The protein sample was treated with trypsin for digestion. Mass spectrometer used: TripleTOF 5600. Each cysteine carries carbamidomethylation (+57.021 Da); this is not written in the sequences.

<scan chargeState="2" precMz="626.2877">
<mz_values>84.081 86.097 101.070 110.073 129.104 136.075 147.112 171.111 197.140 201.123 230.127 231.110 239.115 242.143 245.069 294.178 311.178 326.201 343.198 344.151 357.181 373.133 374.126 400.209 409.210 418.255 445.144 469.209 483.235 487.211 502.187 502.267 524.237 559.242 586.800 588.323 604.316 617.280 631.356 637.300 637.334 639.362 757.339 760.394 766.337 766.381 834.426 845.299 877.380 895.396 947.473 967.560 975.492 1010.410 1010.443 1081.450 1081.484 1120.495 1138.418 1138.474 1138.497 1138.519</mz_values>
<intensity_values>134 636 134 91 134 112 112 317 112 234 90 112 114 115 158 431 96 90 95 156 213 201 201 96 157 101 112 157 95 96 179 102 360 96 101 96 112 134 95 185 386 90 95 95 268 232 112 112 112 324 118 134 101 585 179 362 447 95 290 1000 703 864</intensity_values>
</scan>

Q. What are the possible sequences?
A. IGADEEIDDFK
Chance of being right: 99%
Also possible: none found

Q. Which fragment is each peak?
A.
- 147.112: y1
- 294.178: y2
- 409.210: y3
- 524.237: y4
- 895.396: y7
- 1010.443: y8
- 1081.484: y9
- 1138.497: y10
- 171.111: b2
- 357.181: b4
- 129.104: y1-H2O
- 877.380: y7-H2O
- 1120.495: y10-H2O
- 617.280: parent-H2O++
- 84.081: immonium K-NH3
- 86.097: immonium L/I

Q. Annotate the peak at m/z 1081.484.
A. It is y9 at m/z 1081.484: the last 9 residues (ADEEIDDFK), charge 1+.

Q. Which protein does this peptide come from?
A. Peptidyl-prolyl cis-trans isomerase-like 4 (PPIL4, Q8WUA2), residues 191 to 201.

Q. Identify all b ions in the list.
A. b2 and b4.